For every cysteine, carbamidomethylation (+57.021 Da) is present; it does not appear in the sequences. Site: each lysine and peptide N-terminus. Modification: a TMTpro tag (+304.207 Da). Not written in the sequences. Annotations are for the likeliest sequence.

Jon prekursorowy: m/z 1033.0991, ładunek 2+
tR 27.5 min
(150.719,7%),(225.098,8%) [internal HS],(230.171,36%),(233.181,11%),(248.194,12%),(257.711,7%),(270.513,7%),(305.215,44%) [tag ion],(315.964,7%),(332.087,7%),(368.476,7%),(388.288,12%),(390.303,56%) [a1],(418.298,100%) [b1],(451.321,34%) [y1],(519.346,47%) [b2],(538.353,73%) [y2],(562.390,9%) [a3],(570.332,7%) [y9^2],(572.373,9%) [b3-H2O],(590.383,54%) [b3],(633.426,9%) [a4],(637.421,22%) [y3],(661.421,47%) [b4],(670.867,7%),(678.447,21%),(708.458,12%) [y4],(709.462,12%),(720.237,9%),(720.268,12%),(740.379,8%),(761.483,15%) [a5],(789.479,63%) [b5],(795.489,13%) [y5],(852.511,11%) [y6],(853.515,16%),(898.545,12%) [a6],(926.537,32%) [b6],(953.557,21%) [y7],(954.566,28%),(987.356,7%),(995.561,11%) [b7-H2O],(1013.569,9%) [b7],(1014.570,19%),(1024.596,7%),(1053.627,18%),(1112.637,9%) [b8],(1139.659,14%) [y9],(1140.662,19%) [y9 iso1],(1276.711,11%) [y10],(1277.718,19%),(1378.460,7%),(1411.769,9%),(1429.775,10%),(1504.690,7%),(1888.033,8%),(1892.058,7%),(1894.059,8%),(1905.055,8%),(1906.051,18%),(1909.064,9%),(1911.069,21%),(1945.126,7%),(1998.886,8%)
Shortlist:
#1 ITAAQHSVTGSAVSK, 99%
Formula: C77[13C]14H155N21[15N]4O28; Precursor error: +0.6 ppm; Intensity explained: 65%; Backbone bonds with an ion: 14 of 14; From protein: Phosphatidylinositol-binding clathrin assembly protein (Picalm, O55012); Taxon: Rattus norvegicus; Precursor neutral mass: 2064.184 Da

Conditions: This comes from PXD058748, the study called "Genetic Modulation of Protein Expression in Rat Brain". Source organism: Rattus norvegicus. Experimental condition: material: whole brain. Digestion protease: trypsin. Instrument and fragmentation method: Orbitrap Fusion, HCD.